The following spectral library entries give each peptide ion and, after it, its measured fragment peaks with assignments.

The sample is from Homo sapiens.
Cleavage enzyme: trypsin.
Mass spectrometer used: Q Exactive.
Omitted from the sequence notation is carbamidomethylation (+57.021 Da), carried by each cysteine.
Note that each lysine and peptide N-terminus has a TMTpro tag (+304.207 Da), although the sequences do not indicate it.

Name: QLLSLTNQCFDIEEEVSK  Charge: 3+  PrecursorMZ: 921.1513
[305.214, 11] <cleaved tag>
[311.134, 8]
[323.226, 6]
[328.161, 8]
[342.703, 7]
[365.192, 4]
[371.192, 20]
[388.134, 11] <int. EEE>
[388.285, 8]
[395.165, 4]
[407.224, 18]
[418.297, 34]
[433.272, 10] <b1>
[441.244, 7]
[451.320, 56] <y1>
[459.375, 6]
[471.745, 49]
[478.202, 3]
[482.223, 5]
[499.255, 2]
[502.334, 4]
[514.290, 8]
[520.341, 3] <y2-H2O>
[527.362, 5]
[528.289, 13]
[538.351, 100] <y2>
[546.351, 15] <b2>
[548.372, 7]
[552.276, 5]
[555.357, 30]
[570.286, 3]
[592.317, 19]
[637.419, 38] <y3>
[656.838, 27]
[659.440, 49] <b3>
[665.234, 4]
[681.871, 4]
[684.399, 17]
[713.881, 6]
[728.464, 4] <b4-H2O>
[746.471, 27] <b4>
[766.282, 5]
[766.463, 24] <y4>
[777.408, 8]
[804.400, 4]
[813.441, 22]
[841.548, 6] <b5-H2O>
[859.557, 35] <b5>
[863.436, 19]
[891.430, 12]
[895.504, 28] <y5>
[942.485, 50]
[960.602, 31] <b6>
[1024.546, 40] <y6>
[1055.568, 43]
[1074.647, 15] <b7>
[1202.705, 28] <b8>
Estimated probability: 90%

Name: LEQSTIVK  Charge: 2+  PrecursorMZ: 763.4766
[305.212, 11] <cleaved tag>
[390.303, 8] <a1>
[418.298, 28] <b1>
[451.320, 32] <y1>
[488.667, 3]
[547.340, 18] <b2>
[550.386, 26] <y2>
[615.688, 3]
[663.471, 4] <y3>
[670.688, 4]
[675.401, 9] <b3>
[851.550, 15] <y5>
[863.478, 10] <b5>
[952.243, 6]
[976.560, 26] <b6>
[979.609, 10] <y6>
[1075.630, 33] <b7>
[1165.639, 9]
[1248.902, 11]
[1364.803, 63]
[1369.823, 100]
Estimated probability: 99%